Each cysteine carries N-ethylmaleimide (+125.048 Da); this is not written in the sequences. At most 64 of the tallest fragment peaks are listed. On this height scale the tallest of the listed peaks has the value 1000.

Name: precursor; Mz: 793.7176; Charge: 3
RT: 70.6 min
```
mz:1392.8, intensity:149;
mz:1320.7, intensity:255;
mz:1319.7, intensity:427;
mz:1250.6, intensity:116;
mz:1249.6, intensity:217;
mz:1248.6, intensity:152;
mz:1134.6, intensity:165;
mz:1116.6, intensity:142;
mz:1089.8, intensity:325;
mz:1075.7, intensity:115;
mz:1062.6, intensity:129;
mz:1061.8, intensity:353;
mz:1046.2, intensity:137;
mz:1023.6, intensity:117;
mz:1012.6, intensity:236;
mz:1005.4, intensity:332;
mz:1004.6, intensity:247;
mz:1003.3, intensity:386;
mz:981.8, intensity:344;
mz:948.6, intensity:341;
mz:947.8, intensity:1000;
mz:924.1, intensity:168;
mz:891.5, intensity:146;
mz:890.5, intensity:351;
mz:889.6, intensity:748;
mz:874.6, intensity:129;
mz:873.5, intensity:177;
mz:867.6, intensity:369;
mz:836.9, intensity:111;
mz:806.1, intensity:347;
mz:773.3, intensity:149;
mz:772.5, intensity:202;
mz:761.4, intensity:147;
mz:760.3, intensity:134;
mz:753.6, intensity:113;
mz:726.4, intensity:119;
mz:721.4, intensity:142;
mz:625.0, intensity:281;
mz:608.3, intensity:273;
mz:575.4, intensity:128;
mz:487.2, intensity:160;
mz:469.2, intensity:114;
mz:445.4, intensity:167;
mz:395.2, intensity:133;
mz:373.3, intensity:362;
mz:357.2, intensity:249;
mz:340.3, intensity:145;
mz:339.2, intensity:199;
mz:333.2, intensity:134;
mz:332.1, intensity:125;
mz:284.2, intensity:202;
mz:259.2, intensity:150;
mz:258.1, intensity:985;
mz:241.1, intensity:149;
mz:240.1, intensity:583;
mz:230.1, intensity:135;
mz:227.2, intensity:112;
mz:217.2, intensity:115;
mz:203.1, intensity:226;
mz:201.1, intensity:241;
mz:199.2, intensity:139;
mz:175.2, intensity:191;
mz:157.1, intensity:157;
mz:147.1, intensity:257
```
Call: [Acetyl]-SQVEPADYKADEDPALFQSVK
Reliability: 65%
Neutral mass: 2378.131 Da
Peaks accounted for: 147.1: y1, 230.1: a2, 240.1: b2-H2O, 258.1: b2, 333.2: y3, 339.2: b3-H2O, 357.2: b3, 445.4: y8 2+, 469.2: b4-NH3, 608.3: y5, 625.0: y11 2+, 721.4: y6, 806.1: y14 2+, 889.6: y8, 890.5: y8 isotope, 947.8: y17 2+, 1004.6: y9, 1061.8: y19 2+, 1116.6: y10-NH3 or y20-H2O 2+, 1248.6: y11, 1319.7: y12, 1320.7: y12 isotope

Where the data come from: The study covers Homo sapiens and Mus musculus. In situ TCA precipitation, lysis with NEM thiol blocking, acetone re-precipitation, in-gel trypsin digestion; C18 nanoLC 130-min gradient, Orbitrap Fusion Lumos with FAIMS (-40/-55/-70 V), DDA with HCD and ion-trap MS2. Experimental condition: extract: in-gel tryptic digest. Digestion of the proteins employed trypsin. MS2 spectra: HCD, acquired on Orbitrap Fusion Lumos. Fragment m/z values are accurate only to about 0.5.